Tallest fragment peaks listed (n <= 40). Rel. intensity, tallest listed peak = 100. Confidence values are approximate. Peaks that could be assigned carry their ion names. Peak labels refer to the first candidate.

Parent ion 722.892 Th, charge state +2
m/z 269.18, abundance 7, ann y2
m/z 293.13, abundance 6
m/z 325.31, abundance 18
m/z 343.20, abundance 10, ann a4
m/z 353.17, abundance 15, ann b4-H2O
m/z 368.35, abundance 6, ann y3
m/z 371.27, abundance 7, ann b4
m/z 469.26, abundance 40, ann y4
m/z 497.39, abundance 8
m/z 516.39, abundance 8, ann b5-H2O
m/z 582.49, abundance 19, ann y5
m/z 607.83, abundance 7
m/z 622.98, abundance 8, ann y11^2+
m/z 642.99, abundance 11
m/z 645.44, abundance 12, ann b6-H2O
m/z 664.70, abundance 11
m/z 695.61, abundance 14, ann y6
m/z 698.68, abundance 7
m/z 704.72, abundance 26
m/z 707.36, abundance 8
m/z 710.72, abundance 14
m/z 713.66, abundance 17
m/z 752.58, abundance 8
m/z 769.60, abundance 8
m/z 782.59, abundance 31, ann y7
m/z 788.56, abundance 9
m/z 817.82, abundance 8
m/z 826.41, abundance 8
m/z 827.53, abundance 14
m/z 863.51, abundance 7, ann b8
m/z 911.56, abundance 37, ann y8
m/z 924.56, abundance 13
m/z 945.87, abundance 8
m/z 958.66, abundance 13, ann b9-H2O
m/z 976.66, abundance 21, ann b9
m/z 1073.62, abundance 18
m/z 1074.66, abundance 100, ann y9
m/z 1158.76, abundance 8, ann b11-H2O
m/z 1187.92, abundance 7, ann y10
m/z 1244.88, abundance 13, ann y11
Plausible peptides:
1. EAGIYESLLTVNK[Label:13C(6)15N(2)]: 0.99
Modifications: a heavy SILAC label on K13
Bond coverage: 10 of 12
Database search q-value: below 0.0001
Observed mass: 1443.769 Da

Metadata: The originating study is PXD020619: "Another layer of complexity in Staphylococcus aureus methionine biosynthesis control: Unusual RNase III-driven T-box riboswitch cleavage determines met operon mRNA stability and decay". The sample under study is from Staphylococcus aureus subsp. aureus str. Newman. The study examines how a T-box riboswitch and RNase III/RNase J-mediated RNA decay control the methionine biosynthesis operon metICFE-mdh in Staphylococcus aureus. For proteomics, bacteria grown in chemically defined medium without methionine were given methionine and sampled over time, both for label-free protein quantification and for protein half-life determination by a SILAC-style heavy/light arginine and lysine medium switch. Sample details: strain: Newman; material: cells; medium: chemically defined medium without methionine; treatment: methionine addition after methionine deprivation; dose: 10 mM methionine. The digest was prepared with trypsin. Fragment m/z values are accurate only to about 0.5.